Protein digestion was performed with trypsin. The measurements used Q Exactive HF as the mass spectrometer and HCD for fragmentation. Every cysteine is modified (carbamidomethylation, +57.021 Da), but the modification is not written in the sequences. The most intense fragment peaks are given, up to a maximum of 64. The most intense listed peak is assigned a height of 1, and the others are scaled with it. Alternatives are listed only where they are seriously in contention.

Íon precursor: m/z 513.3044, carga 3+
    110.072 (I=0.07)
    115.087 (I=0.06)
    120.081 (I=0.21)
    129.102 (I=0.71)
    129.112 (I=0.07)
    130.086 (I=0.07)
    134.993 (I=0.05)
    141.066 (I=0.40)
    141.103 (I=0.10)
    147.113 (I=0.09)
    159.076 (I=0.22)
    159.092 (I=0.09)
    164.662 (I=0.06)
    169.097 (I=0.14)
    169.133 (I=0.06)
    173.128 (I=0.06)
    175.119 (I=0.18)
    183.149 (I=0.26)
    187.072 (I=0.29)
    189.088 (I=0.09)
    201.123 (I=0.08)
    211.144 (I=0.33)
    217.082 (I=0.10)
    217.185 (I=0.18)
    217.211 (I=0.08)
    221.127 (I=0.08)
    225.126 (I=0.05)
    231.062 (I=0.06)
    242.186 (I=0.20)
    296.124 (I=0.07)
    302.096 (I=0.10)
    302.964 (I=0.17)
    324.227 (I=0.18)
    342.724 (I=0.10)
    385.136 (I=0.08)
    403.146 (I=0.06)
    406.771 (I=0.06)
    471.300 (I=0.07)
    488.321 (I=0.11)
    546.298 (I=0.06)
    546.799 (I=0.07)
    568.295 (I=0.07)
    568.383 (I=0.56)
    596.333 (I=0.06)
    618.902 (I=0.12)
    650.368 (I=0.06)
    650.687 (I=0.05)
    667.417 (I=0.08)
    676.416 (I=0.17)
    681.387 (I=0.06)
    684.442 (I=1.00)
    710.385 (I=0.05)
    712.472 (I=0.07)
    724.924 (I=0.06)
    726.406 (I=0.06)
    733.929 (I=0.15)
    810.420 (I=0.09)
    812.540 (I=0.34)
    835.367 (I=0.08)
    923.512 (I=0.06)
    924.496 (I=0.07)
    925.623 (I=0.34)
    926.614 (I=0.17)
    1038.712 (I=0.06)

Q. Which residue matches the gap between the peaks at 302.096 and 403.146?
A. Here the gap is 101.050, a match for threonine (T) with its residue mass of 101.048.

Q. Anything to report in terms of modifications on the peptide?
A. No, none to report.

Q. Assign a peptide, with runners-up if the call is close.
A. ADDTPILKPVSLLR, 99%

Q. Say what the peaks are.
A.
  175.119 y1
  488.321 y4
  684.442 y6
  342.724 y6++
  812.540 y7
  406.771 y7++
  925.623 y8
  1038.712 y9
  568.383 y10++
  618.902 y11++
  676.416 y12++
  733.929 y13++
  187.072 b2
  302.096 b3
  403.146 b4
  471.300 y4-NH3
  667.417 y6-NH3
  724.924 y13-H2O++
  385.136 b4-H2O
  159.076 a2
  173.128 SL-CO internal
  183.149 PI-CO internal
  189.088 DT-CO internal
  201.123 SL internal
  211.144 PI internal
  217.082 DT internal
  231.062 DD internal
  242.186 LK internal
  324.227 PIL internal
  129.112 immonium R

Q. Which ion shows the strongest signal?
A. Identity of m/z 684.442: y6 - the last 6 residues (PVSLLR), charge 1+.

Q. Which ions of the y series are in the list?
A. y1, y4, y6, y7, y8, y9, y10, y11, y12 and y13.